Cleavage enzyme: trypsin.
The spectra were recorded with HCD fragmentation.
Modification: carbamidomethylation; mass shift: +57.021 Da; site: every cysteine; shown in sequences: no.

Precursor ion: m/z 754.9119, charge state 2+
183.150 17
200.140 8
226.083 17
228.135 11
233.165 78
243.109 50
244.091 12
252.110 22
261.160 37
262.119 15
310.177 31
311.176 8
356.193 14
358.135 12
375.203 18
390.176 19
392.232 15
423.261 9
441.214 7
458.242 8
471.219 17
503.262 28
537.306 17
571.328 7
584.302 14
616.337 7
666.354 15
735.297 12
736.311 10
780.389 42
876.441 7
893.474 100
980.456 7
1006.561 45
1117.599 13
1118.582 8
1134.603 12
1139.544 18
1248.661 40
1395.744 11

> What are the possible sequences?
{"IFNQILNENIYK": 0.99}

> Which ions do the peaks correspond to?
  200.140 LN-CO internal
  226.083 NE-H2O internal
  228.135 LN internal
  233.165 a(2)
  243.109 NQ internal
  244.091 NE internal
  261.160 b(2)
  262.119 FN internal
  310.177 y(2)
  356.193 NQI internal
  358.135 NEN internal
  375.203 b(3)
  390.176 FNQ internal
  423.261 y(3)
  471.219 LNEN internal
  503.262 b(4)
  537.306 y(4)
  780.389 y(6)
  876.441 y(7)-NH3
  893.474 y(7)
  1006.561 y(8)
  1117.599 y(9)-NH3
  1248.661 y(10)

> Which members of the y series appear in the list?
y2, y3, y4, y6, y7, y8 and y10.

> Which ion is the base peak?
The ion y(7) accounts for m/z 893.474: the last 7 residues (LNENIYK), charge 1+.

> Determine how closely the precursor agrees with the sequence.
theoretical_mz=754.9090; error=+3.8 ppm.

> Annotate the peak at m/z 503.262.
The ion at m/z 503.262 is b(4), corresponding to the first 4 residues (IFNQ), charge 1+.